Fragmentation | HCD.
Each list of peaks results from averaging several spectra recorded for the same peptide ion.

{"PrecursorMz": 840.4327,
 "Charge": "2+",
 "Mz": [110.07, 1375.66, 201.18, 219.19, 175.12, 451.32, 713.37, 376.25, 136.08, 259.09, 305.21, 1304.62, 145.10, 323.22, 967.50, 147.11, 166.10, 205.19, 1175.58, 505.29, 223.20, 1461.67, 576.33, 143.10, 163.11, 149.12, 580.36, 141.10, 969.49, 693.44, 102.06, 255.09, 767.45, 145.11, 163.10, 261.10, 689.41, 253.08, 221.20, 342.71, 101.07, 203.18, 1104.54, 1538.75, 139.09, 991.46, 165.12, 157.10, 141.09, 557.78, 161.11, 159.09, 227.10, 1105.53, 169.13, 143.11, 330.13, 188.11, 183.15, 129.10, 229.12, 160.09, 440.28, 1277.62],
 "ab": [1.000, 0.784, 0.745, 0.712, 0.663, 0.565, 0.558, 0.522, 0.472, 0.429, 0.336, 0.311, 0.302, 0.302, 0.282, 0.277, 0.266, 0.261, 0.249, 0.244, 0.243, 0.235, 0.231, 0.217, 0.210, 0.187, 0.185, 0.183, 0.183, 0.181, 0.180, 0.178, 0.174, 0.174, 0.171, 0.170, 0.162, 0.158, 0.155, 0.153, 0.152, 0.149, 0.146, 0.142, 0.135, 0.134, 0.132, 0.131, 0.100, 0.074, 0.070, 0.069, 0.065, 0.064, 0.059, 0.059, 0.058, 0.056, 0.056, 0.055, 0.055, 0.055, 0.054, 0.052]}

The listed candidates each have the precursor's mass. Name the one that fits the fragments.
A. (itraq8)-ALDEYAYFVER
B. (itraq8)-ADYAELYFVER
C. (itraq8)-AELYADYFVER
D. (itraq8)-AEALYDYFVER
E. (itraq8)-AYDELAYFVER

Selected: D, (itraq8)-AEALYDYFVER. The b and y ion matches total 6 for A, 6 for B, 8 for C, 12 for D and 6 for E.

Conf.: very strong
Peak labels:
m/z 175.12: y1 +R
m/z 713.37: y5
m/z 991.46: y7 +YD
m/z 1104.54: y8 +L
m/z 1175.58: y9 +A
m/z 1304.62: y10 +E
m/z 376.25: b1 +(itraq8)-A
m/z 505.29: b2 +E
m/z 576.33: b3 +A
m/z 689.41: b4 +L
m/z 967.50: b6 +YD
m/z 1277.62: b8 +YF
m/z 102.06: immonium E
m/z 136.08: immonium Y
m/z 305.21: cleaved tag
m/z 1105.53: y8 isotope